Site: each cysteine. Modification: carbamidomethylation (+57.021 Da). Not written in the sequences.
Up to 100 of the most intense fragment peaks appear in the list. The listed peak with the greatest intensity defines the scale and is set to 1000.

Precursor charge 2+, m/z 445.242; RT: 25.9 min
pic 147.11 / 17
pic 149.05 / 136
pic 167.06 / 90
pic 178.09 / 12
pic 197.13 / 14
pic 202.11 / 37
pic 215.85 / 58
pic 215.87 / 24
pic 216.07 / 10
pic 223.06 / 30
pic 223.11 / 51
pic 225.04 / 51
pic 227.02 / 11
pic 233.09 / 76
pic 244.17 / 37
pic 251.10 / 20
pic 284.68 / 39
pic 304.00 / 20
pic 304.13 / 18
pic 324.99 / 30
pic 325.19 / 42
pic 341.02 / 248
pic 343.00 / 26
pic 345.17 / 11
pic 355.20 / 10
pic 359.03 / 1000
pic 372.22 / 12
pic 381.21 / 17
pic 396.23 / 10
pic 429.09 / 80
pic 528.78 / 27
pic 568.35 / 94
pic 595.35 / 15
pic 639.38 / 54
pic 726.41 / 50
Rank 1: YSAPVQPK (probable)
Modifications: none; Elemental formula: C41H64N10O12; Calculated mass: 888.4705 Da; Residues whose order the peaks leave open: P4-V5
Marked peaks:
  147.11 y1 +K
  244.17 y2 +P
  372.22 y3 +Q
  568.35 y5 +PV
  284.68 y5(2+)
  639.38 y6 +A
  726.41 y7 +S
  251.10 b2 +YS
  355.20 y3-NH3
  233.09 b2-H2O
  304.13 b3-H2O
  223.11 a2

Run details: organism=Danio rerio. Recorded for this sample: material: photoreceptor outer segments (retina); genotype: bbs1 knockout; time: adult, 5 months; extract: sucrose gradient enriched outer segments. Peptides were generated by digestion with trypsin. Instrument used: Q Exactive HF. Fragmentation used: HCD.